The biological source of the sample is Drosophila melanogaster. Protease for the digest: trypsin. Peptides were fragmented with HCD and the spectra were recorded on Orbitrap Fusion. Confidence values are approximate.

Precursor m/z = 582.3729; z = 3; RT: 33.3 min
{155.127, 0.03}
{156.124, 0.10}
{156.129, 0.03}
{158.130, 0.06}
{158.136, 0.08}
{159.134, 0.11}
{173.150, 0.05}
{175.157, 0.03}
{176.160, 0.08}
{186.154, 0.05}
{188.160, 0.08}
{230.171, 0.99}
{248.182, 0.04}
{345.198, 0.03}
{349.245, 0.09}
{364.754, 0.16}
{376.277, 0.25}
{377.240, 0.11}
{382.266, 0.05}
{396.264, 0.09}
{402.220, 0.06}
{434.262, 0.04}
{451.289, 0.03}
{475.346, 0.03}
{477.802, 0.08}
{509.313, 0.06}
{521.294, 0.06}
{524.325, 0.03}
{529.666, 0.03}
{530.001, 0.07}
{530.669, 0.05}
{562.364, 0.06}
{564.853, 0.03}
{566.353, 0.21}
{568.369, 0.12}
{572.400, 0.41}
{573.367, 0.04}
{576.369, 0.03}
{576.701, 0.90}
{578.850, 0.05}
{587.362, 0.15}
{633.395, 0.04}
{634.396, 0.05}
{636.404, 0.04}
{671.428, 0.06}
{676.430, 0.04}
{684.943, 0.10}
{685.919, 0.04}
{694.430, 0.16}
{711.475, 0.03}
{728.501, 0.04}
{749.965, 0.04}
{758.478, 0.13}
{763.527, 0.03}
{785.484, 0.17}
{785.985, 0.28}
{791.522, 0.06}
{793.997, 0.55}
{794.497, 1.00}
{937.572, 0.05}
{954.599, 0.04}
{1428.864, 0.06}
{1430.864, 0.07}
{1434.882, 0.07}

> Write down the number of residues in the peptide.
9 residues in total.

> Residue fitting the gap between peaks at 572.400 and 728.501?
Gap of 156.101 observed, consistent with residue mass 156.101 for arginine (R).

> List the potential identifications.
(+229.16)-FGK(+229.16)PERPVK(+229.16) - 99%

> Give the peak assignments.
whole tag 230.171 | prec-NH3+++ 576.701 | y3+ 572.400 | y1+ 376.277 | y4++ 364.754 | b6++ 587.362 | b1+ 377.240 | y8++ 684.943 | a1+ 349.245 | b3++ 396.264 | y6++ 477.802 | b3+ 791.522 | b5++ 509.313 | b6-NH3++ 578.850 | y6-NH3+ 937.572 | y6+ 954.599 | b2+ 434.262 | y8-NH3++ 676.430 | y4+ 728.501 | a3+ 763.527 | y4-NH3+ 711.475 | prec-H2O+++ 576.369 | y2+ 475.346

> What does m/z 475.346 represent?
m/z 475.346 is labelled y2+, which refers to the last 2 residues (VK), charge 1+.

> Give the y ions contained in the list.
y1, y2, y3, y4, y6 and y8.